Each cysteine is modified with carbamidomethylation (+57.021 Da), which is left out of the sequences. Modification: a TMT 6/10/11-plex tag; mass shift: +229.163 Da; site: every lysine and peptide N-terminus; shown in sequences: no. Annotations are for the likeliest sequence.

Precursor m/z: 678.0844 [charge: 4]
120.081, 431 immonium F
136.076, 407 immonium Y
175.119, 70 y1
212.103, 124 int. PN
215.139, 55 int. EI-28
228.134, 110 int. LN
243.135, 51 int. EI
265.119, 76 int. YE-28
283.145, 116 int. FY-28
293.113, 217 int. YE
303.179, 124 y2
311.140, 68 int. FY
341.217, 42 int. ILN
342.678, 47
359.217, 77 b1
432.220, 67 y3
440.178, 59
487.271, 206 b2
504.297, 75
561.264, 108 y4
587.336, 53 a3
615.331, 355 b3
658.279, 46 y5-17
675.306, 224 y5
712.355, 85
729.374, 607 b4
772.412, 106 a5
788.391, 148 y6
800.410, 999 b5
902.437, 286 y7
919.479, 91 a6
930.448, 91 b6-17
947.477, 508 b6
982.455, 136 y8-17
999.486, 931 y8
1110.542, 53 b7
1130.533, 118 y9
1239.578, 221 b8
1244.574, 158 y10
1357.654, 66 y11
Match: EQQNAFYEILNMPNLNEEQR (0.99)
Calculated mass: 2708.3067 Da | Share of listed intensity explained: 97% | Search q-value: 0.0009 | From protein: Immunoglobulin G-binding protein A (spa, P38507) | Taxon: Staphylococcus aureus | Neutral mass: 2708.308 Da | Residues whose order the peaks leave open: none

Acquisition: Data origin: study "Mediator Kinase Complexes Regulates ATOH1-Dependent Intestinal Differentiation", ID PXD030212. The sample was taken from Mus musculus. Conditions of this sample: material: small intestinal organoids. Proteins were subjected to digestion with trypsin. Acquired on Orbitrap Exploris 480.